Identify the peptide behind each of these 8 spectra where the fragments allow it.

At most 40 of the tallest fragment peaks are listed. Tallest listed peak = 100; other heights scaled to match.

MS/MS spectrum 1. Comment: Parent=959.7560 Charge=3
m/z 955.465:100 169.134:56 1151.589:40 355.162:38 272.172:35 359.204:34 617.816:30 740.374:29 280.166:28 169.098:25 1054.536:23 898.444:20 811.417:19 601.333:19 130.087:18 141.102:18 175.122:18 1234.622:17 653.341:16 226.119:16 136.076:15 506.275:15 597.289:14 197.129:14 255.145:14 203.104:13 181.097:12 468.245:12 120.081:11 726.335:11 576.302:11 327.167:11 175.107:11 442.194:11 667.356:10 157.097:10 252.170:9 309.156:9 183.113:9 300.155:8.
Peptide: TTPAGELEEEDDGTVT[Phospho]PVGSASFFSPR isolated at M+1
Estimated confidence: firm, 98%
Chemical formula: C120H183N30O50P
Order not shown by the fragments: A4-T16
Peak labels: {"imm. F": 120.081, "internal PA-28": 141.102, "internal VG": 157.097, "internal PA": 169.098, "internal PV-28": 169.134, "a2": 175.107, "y1": 175.122, "internal PV": 197.129, "b2": 203.104, "internal PAG": 226.119, "y2-17": 255.145, "y2": 272.172, "b3": 300.155, "internal TPAG": 327.167, "internal PAGE": 355.162, "y3": 359.204, "internal PAGEL": 468.245, "y4": 506.275, "y11(2+)": 576.302, "internal PAGELE": 597.289, "y12-98(2+)": 617.816, "y5": 653.341, "y13-98(2+)": 667.356, "y6": 740.374, "y7": 811.417, "y8": 898.444, "y9": 955.465, "y10": 1054.536, "y11": 1151.589, "y12-98": 1234.622}

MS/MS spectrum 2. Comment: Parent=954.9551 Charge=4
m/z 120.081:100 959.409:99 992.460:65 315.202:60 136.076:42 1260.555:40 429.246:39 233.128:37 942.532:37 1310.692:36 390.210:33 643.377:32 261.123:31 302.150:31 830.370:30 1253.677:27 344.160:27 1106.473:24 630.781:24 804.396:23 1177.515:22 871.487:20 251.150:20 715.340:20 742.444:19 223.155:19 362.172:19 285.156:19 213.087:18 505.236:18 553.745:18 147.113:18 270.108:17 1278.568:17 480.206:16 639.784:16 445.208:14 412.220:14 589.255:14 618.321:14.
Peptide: HIATYEDEFATLAGDSSAPYTTYGPDVAEVTINPAK isolated at M+2
Estimated confidence: good, 90%
Chemical formula: C170H252N40O60
Order not shown by the fragments: H1-I2, A3-E6, L12-Y23, P25-V27, T31-I32, P34-A35
Peak labels: {"imm. F": 120.081, "imm. Y": 136.076, "y1": 147.113, "internal PD": 213.087, "a2": 223.155, "internal PY-28": 233.128, "b2": 251.150, "internal PY": 261.123, "internal GPD": 270.108, "y3": 315.202, "internal PYT-18": 344.160, "internal PYT": 362.172, "y4-17": 412.220, "y4": 429.246, "b8(2+)": 480.206, "b9(2+)": 553.745, "b10(2+)": 589.255, "b11-18(2+)": 630.781, "b11(2+)": 639.784, "y6": 643.377, "b6": 715.340, "y7": 742.444, "b7": 830.370, "y8": 871.487, "y9": 942.532, "b8": 959.409, "b9": 1106.473, "b10": 1177.515, "y12": 1253.677, "b11-18": 1260.555, "b11": 1278.568, "y13": 1310.692}

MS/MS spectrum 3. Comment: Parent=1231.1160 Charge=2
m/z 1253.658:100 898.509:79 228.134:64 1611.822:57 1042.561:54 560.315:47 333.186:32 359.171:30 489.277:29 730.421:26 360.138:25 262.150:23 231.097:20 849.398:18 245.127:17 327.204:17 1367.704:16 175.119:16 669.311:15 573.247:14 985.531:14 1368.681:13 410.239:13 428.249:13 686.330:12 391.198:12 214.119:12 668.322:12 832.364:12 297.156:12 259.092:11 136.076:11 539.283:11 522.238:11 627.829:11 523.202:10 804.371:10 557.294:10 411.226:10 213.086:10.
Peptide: LNVTEEYPFNPNGSPAGIAGVASR isolated at M+1
Estimated confidence: firm, 99%
Chemical formula: C108H166N30O36
Order not shown by the fragments: L1-N2, P8-F9, P11-N12, P15-A16, G17-I18, G20-V21
Peak labels: {"imm. Y": 136.076, "y1": 175.119, "internal TE-18": 213.086, "internal NV": 214.119, "b2": 228.134, "internal TE": 231.097, "y2-17": 245.127, "internal EE": 259.092, "y2": 262.150, "b3": 327.204, "y3": 333.186, "internal PFN": 359.171, "internal TEE": 360.138, "b4-18": 410.239, "b4-17": 411.226, "b4": 428.249, "y5": 489.277, "internal YPFN": 522.238, "internal TEEY": 523.202, "b5-18": 539.283, "b5": 557.294, "y6": 560.315, "b6-18": 668.322, "b6-17": 669.311, "b6": 686.330, "y8": 730.421, "b7-17": 832.364, "b7": 849.398, "y10": 898.509, "y11": 985.531, "y12": 1042.561, "y14": 1253.658, "y15": 1367.704, "y17": 1611.822}

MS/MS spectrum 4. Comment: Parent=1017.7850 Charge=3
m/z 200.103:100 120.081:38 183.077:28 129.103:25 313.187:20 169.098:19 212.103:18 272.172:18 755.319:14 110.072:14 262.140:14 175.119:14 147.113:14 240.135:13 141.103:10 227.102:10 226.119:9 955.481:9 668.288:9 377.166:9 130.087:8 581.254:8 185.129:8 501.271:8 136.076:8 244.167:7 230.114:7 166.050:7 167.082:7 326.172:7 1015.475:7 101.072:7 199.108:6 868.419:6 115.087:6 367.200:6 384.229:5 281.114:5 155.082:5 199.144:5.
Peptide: AQIAANADMGRPTT[Phospho]PSWADFLSSGFDDK isolated at M+2
Estimated confidence: tentative, 50%
Next best: AQIAANADMGRPTTPS[Phospho]WADFLSSGFDDK isolated at M+2 - speculative, 25%; AQIAANADMGRPT[Phospho]TPSWADFLSSGFDDK isolated at M+2 - speculative, 10%
Peak labels (best match): {"imm. Q": 101.072, "imm. F": 120.081, "y1-18": 129.103, "y1-17": 130.087, "y1": 147.113, "b2-17": 183.077, "internal IA": 185.129, "internal PT": 199.108, "b2": 200.103, "y2": 262.140, "b3": 313.187, "b4-17": 367.200, "y3": 377.166, "b4": 384.229, "y5": 581.254, "y6": 668.288, "y7": 755.319, "y9": 1015.475}

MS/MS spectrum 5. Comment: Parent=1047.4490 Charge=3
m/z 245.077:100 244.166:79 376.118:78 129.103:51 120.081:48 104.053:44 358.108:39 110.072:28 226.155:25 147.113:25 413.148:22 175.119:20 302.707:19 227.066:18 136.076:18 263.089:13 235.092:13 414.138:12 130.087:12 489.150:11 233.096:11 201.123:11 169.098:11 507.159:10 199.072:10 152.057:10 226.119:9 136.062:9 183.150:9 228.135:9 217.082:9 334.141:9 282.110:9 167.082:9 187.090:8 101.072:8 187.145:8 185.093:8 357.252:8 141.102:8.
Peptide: EDMMMTGTSPYLTHQSPSFHS[Phospho]SSYIPK isolated at M+1
Estimated confidence: speculative, 10%
Next best: EDMMMTGTSPYLTHQS[Phospho]PSFHSSSYIPK isolated at M+1 - speculative, 10%; EDMMMTGTSPYLTHQSPSFHSS[Phospho]SYIPK isolated at M+1 - speculative, 10%; EDMMMTGTSPYLTHQSPSFHSSS[Phospho]YIPK isolated at M+1 - speculative, 10%
Peak labels (best match): {"imm. Q": 101.072, "imm. M": 104.053, "imm. H": 110.072, "imm. F": 120.081, "y1-18": 129.103, "y1-17": 130.087, "imm. Y": 136.076, "y1": 147.113, "internal SP-18": 167.082, "internal SP": 185.093, "a2": 217.082, "y2-18": 226.155, "b2-18": 227.066, "internal MT": 233.096, "internal MM-28": 235.092, "y2": 244.166, "b2": 245.077, "internal MM": 263.089, "y3": 357.252, "b3-18": 358.108, "b3": 376.118, "b4-18": 489.150, "b4": 507.159}

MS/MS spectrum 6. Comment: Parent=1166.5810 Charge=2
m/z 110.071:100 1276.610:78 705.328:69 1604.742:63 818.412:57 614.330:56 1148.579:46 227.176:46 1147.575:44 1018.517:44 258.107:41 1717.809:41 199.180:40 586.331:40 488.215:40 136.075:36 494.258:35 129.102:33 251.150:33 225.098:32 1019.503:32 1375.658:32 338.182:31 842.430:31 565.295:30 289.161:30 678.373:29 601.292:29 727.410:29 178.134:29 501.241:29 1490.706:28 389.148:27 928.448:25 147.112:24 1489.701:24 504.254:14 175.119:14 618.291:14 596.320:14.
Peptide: ILYSHLDNVEESLLSNTNGGR isolated at M+1
Estimated confidence: firm, 99%
Chemical formula: C99H159N29O36
Order not shown by the fragments: Y3-H5, S12-L13, T17-N18
Peak labels: {"imm. H": 110.071, "imm. Y": 136.075, "y1": 175.119, "a2": 199.180, "internal SH": 225.098, "b2": 227.176, "internal HL": 251.150, "y3": 289.161, "internal SHL": 338.182, "internal LYSH": 501.241, "y5": 504.254, "a5": 586.331, "b5-18": 596.320, "b5": 614.330, "y6": 618.291, "y7": 705.328, "b6": 727.410, "y8": 818.412, "b7": 842.430, "y10": 1018.517, "y11": 1147.575, "y11 iso1": 1148.579, "y12": 1276.610, "y13": 1375.658, "y14": 1489.701, "y14 iso1": 1490.706, "y15": 1604.742, "y16": 1717.809}

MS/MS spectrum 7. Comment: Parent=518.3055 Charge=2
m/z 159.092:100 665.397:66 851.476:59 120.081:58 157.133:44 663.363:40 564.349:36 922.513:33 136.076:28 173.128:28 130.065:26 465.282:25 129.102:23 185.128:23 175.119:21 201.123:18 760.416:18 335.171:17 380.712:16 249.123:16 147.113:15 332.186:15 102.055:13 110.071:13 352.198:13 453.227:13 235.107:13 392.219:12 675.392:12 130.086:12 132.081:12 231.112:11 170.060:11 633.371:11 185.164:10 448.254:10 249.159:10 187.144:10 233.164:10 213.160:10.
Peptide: IAWTVLYR[Methyl]
Estimated confidence: tentative, 40%
Peak labels: {"imm. Y": 136.076, "a2": 157.133, "imm. W": 159.092, "internal TV-28": 173.128, "b2": 185.128, "internal VL-28": 185.164, "internal TV": 201.123, "internal VL": 213.160, "y2-17": 335.171, "y2": 352.198, "y3-17": 448.254, "y3": 465.282, "y4": 564.349, "y5": 665.397, "y6": 851.476, "y7": 922.513}

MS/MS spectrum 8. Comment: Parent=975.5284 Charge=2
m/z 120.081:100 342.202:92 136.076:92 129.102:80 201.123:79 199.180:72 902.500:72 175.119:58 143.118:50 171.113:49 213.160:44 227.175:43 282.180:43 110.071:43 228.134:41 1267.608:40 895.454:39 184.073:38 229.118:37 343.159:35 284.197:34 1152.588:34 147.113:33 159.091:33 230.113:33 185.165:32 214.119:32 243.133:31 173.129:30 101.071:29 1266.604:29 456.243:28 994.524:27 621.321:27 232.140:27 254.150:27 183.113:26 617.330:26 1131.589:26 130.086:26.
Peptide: LIDINLN[Deamidated]GSFLMSQAVGR isolated at M+1
Estimated confidence: tentative, 55%
Next best: LIDINLNGSFLMSQAVGR isolated at M+2 - speculative, 30%
Peak labels (best match): {"imm. Q": 101.071, "imm. F": 120.081, "y1": 175.119, "a2": 199.180, "b2": 227.175, "internal AVG": 228.134, "y2": 232.140, "b3": 342.202, "internal DIN": 343.159, "internal IDIN": 456.243, "y6": 617.330, "y11": 1152.588, "y12": 1267.608}

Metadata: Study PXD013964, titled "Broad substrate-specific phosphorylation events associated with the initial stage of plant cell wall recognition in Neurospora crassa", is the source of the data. Material from Neurospora crassa was analysed. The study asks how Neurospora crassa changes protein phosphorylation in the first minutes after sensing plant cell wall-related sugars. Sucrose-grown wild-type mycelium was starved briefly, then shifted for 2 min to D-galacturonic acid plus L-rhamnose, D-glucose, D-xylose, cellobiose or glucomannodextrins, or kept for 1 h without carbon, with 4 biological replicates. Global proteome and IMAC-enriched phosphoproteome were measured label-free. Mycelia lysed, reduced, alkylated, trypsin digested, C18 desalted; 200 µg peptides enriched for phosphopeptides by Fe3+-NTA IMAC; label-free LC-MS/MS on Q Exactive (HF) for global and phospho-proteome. Enzymatic digestion was performed using trypsin.